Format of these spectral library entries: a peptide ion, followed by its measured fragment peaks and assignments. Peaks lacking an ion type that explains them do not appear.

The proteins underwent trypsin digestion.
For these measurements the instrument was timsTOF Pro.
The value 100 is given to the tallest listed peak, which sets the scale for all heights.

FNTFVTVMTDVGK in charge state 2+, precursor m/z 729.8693
245.089 8 b2-NH3
262.117 6 b2
345.151 21 b3-H2O
346.139 5 b3-NH3
348.120 6 internal MTD
363.166 25 b3
418.228 12 y4
492.225 5 b4-H2O
493.207 5 b4-NH3
519.276 15 y5
647.330 6 y12-H2O^2
650.318 38 y6
749.384 25 y7
850.430 100 y8
949.497 45 y9
1096.568 24 y10
1179.612 8 y11-H2O
1197.617 17 y11
Estimated probability: 99%

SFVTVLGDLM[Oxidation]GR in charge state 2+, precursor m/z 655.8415
207.110 5 a2
235.104 9 b2
334.173 8 b3
417.212 29 b4-H2O
428.260 7 y4-CH4SO
435.221 10 b4
492.254 14 y4
506.295 4 a5
516.278 15 b5-H2O
534.291 8 b5
600.308 49 y6-CH4SO
607.282 14 y5
646.304 5 y6-H2O
647.283 4 y6-NH3
664.305 82 y6
713.392 61 y7-CH4SO
777.389 100 y7
812.460 25 y8-CH4SO
876.458 30 y8
913.506 31 y9-CH4SO
959.494 4 y9-H2O
977.504 50 y9
1012.575 12 y10-CH4SO
1076.571 8 y10
Estimated probability: 99%

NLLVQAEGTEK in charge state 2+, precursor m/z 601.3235
228.135 12 b2
258.143 4 y2-H2O
313.222 5 a3
323.204 8 b3-H2O
341.217 28 b3
377.201 8 y3
412.252 8 internal LVQA
416.213 6 y4-H2O
434.221 35 y4
545.256 9 y5-H2O
563.264 36 y5
634.301 67 y6
744.355 24 y7-H2O
745.334 53 y7-NH3
762.359 63 y7
843.415 15 y8-H2O
861.427 100 y8
956.499 4 y9-H2O
974.510 52 y9
Estimated probability: 99%

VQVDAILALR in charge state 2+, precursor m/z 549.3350
343.160 4 internal QVD
442.227 4 b4
455.296 7 y4-NH3
472.323 15 y4
490.799 5 y9-H2O^2
585.405 10 y5
656.443 32 y6
771.474 15 y7
870.538 100 y8
998.588 5 y9
Estimated probability: 99%